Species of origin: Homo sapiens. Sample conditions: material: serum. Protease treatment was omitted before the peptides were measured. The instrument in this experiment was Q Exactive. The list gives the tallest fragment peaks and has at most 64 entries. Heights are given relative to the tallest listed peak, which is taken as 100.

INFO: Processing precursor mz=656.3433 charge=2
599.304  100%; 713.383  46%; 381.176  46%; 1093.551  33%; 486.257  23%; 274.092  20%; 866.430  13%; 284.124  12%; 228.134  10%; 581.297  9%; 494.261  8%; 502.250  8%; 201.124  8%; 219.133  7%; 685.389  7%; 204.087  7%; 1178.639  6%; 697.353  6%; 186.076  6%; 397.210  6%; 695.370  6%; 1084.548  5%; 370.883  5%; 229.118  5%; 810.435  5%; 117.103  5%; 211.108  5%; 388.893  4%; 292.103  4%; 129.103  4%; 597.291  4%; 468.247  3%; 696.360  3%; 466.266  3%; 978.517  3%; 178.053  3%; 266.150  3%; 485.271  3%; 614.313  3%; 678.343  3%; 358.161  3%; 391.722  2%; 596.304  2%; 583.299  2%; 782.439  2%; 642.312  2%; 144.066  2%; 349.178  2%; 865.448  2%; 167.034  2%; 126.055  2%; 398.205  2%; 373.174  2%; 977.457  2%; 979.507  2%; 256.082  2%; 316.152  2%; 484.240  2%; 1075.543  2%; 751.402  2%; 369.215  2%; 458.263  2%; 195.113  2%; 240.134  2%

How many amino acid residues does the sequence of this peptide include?
Length: 12 residues.

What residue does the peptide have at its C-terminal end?
Serine (S).

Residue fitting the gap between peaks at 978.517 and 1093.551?
Observed difference: 115.034. Matching residue: aspartate (D). Residue mass: 115.027.

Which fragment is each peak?
195.113 [PP internal], 201.124 [y2-H2O], 211.108 [b2-NH3], 219.133 [y2], 228.134 [b2], 229.118 [DI internal], 266.150 [PPA internal], 284.124 [PAD internal], 316.152 [y3-H2O], 358.161 [EDI internal], 373.174 [KED internal], 381.176 [PPAD internal], 397.210 [b7-NH3^2+], 468.247 [b4-NH3], 484.240 [y5-H2O], 485.271 [b4], 486.257 [KEDI internal], 494.261 [PPADL internal], 502.250 [y5], 581.297 [y6-H2O], 599.304 [y6], 685.389 [a6], 695.370 [b6-H2O], 696.360 [b6-NH3], 713.383 [b6], 782.439 [a7], 810.435 [b7], 978.517 [b9], 1075.543 [b10-H2O], 1084.548 [y10], 1093.551 [b10]

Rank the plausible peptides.
VQKEDIPPADLS
Estimated confidence: confident, 99%
Other contenders: none

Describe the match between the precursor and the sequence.
m/z (calc) = 656.3432; error = +0.2 ppm.

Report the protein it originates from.
Complement C3 (C3, P01024), residues 957 to 968.

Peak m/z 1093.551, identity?
The identity of the m/z 1093.551 peak is b10: the first 10 residues (VQKEDIPPAD), charge 1+.